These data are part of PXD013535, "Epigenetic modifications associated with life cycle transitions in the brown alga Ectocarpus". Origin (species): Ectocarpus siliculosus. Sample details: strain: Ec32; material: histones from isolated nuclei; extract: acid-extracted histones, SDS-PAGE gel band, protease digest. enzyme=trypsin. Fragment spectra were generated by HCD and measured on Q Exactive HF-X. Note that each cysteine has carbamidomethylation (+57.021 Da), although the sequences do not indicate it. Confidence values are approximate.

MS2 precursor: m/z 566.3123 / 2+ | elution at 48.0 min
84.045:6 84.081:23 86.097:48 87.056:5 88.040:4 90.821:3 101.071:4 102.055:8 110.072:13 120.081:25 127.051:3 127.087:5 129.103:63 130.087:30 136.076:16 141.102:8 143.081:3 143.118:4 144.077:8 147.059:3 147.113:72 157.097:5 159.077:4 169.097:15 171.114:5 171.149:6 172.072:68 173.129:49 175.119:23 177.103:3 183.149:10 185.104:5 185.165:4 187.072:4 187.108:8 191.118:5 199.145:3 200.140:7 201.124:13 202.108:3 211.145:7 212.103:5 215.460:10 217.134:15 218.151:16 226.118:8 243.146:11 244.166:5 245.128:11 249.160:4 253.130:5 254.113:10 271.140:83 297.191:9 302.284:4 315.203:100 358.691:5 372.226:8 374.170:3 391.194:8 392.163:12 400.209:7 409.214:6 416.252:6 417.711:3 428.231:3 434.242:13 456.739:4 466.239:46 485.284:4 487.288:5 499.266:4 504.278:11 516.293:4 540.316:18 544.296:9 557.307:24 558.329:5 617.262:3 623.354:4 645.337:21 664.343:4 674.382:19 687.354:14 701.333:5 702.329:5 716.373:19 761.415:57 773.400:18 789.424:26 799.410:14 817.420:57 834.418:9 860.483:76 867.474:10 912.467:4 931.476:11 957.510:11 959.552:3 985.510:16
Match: (fo)-RLFAEATPAK
P(correct): 0.80
Observed mass: 1130.610 Da
Fragment assignments: immonium E-18 (84.045), immonium K-17 (84.081), immonium L/I (86.097), immonium E (102.055), immonium F (120.081), y1-18 (129.103), y1-17 (130.087), y1 (147.113), b1 (185.104), y2-18 (200.140), y2-17 (201.124), y2 (218.151), y3-18 (297.191), y3 (315.203), b6(2+) (358.691), b7-18(2+) (400.209), b7(2+) (409.214), y4 (416.252), b3-17 (428.231), y5 (487.288), b4-17 (499.266), b4 (516.293), parent-18(2+) (557.307), b5 (645.337), b6 (716.373), a7 (789.424), b7-18 (799.410), b7 (817.420), a9 (957.510), b9 (985.510)